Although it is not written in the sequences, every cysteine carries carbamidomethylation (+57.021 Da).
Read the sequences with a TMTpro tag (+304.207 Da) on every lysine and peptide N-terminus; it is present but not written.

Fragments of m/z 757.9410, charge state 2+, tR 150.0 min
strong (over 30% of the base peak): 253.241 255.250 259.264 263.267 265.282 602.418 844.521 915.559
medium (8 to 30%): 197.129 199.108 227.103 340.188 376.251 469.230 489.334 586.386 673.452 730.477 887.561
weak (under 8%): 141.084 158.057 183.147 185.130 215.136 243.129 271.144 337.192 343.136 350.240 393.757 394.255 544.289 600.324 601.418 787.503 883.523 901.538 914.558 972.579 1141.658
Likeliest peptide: ALIAGGGAPEIEL - secure
Molecular formula: C62[13C]7H116N14[15N]2O21 | Error: -0.1 ppm | Explained intensity: 43% | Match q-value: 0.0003 | Measured neutral mass: 1513.867 Da | Specificity: one end was not made by the enzyme | Residues whose order the peaks leave open: P9-E10, I11-L13
Annotated peaks: {"int. PEI": 340.19, "b1": 376.25, "int. PEIE": 469.23, "b2": 489.33, "y5": 600.32, "b3": 602.42, "b4": 673.45, "b5": 730.48, "b6": 787.50, "b7": 844.52, "a8": 887.56, "b8": 915.56, "b10": 1141.66}

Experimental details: The sample was obtained from Cricetulus griseus. For digestion, trypsin was used. The spectra were recorded on timsTOF Pro.